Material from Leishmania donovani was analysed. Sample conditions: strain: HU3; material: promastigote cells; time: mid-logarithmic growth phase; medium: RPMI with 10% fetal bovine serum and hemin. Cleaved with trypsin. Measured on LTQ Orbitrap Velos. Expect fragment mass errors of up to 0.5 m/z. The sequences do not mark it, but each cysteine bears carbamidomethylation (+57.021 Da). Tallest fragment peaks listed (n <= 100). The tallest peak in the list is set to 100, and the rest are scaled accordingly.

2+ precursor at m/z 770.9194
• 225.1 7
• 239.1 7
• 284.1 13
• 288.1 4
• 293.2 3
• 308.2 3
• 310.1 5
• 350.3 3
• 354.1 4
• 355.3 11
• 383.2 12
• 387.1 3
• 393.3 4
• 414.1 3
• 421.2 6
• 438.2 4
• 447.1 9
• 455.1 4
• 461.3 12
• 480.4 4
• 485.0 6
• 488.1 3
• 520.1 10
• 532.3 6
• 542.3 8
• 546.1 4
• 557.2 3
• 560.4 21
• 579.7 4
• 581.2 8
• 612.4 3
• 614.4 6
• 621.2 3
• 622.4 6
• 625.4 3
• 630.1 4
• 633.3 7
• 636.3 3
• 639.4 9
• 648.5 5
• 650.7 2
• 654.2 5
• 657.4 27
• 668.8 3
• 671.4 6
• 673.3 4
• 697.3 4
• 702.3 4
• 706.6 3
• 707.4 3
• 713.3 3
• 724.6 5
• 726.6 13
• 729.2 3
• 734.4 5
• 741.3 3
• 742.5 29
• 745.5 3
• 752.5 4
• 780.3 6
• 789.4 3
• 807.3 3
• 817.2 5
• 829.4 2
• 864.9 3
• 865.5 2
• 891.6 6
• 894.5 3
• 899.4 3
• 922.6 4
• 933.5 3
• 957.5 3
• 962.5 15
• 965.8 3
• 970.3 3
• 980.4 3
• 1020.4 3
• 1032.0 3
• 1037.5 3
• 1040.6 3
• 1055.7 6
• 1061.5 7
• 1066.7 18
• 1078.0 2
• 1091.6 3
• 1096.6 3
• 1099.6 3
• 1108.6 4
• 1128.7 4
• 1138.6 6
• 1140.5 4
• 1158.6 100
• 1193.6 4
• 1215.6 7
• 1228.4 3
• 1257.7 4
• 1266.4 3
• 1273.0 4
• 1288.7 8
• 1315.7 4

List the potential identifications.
{"IGIVPVAEESEEIR": "99%"}

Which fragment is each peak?
288.1 y2; 633.3 y5; 962.5 y8; 1061.5 y9; 1158.6 y10; 1257.7 y11; 284.1 b3; 383.2 b4; 480.4 b5; 1140.5 y10-H2O; 355.3 a4

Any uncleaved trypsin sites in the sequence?
No missed sites.

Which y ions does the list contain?
y2, y5, y8, y9, y10 and y11.